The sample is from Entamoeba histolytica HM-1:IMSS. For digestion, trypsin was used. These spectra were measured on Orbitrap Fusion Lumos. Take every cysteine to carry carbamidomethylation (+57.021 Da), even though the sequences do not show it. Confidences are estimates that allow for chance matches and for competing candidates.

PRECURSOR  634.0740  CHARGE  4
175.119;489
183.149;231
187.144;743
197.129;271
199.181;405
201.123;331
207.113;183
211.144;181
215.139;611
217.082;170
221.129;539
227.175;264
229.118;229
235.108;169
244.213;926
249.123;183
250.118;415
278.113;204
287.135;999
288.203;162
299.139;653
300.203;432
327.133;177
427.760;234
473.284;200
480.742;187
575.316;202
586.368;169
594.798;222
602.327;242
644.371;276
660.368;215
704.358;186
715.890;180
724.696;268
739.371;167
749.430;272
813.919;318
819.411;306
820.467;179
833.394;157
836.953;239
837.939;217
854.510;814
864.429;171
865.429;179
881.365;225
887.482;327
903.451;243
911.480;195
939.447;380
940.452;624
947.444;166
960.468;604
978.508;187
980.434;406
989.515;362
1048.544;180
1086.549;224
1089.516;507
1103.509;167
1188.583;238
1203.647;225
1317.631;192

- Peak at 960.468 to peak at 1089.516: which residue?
  The residue matching the gap of 129.048 is glutamate (E), residue mass 129.043.

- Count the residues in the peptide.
  Number of residues: 22.

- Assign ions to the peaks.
  287.135 y2-NH3 | 187.144 a2 | 215.139 b2 | 960.468 y8 | 1089.516 y9 | 175.119 y1 | 813.919 y14 2+ | 197.129 b2-H2O | 724.696 y19 3+ | 903.451 y7 | 1188.583 y10 | 1086.549 y19 2+ | 594.798 y10 2+ | 660.368 y5 | 1317.631 y11 | 978.508 y17 2+ | 480.742 y8 2+ | 864.429 b16-NH3 2+

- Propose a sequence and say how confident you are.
  ITFSESNKPLVEVEGNEEVKER
Confidence in the match: high, 99%
Likely also present: KTLEINPDHPIVQELR, charge 3, m/z 634.69; its peaks: 288.203 y2 | 644.371 y5 | 854.510 y7 | 911.480 b8 | 1048.544 b9 | 1203.647 y10